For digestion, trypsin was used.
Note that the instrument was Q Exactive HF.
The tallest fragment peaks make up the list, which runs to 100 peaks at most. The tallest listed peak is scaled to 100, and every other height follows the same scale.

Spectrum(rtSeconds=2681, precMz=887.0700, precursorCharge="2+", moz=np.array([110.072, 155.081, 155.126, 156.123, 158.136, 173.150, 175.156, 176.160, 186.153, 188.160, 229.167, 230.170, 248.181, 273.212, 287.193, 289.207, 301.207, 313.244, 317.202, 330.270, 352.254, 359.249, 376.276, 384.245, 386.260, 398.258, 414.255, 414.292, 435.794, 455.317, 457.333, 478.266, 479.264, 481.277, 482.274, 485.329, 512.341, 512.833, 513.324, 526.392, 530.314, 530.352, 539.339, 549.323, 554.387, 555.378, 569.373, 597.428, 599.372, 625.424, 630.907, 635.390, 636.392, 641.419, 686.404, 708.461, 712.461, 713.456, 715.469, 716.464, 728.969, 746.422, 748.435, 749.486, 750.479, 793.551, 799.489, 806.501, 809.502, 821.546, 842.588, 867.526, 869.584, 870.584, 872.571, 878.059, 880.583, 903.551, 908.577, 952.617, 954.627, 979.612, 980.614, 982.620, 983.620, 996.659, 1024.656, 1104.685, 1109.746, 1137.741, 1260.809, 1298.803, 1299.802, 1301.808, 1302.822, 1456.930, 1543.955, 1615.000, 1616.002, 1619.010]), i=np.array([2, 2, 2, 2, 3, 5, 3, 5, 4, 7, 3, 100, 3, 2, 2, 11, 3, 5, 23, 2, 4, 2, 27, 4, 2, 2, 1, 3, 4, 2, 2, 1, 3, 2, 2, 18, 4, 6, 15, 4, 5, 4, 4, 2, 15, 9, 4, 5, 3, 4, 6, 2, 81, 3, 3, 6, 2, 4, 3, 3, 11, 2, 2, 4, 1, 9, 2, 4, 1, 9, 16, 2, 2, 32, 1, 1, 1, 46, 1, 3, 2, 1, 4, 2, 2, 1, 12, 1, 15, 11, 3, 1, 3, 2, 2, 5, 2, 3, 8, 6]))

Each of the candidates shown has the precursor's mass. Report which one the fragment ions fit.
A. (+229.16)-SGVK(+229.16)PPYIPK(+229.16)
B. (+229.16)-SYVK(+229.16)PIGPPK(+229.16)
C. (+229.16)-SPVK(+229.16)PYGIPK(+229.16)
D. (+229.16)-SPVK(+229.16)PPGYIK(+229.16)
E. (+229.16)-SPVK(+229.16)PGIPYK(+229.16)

Chosen: E ((+229.16)-SPVK(+229.16)PGIPYK(+229.16)). Counting the matched b and y ions gives 7 for A, 4 for B, 11 for C, 11 for D and 17 for E.

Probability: 99%
Ion assignments:
int PG: 155.08
tag ion: 230.17
a1: 289.21
b1: 317.20
y1-NH3: 359.25
y1: 376.28
a2: 386.26
b2: 414.26
int K(+229.16)P: 455.32
int VK(+229.16): 457.33
a3: 485.33
int K(+229.16)PG: 512.34
b6++: 512.83
b3: 513.32
y2: 539.34
int PVK(+229.16): 554.39
b7++: 569.37
int K(+229.16)PGI: 625.42
y7++: 630.91
y3: 636.39
int PVK(+229.16)PG: 708.46
y9++: 728.97
y5: 806.50
int PVK(+229.16)PGI: 821.55
a4: 842.59
b4: 870.58
parent-H2O++: 878.06
y6: 903.55
a6: 996.66
b6: 1024.66
a7: 1109.75
b7: 1137.74
y7: 1260.81
y9: 1456.93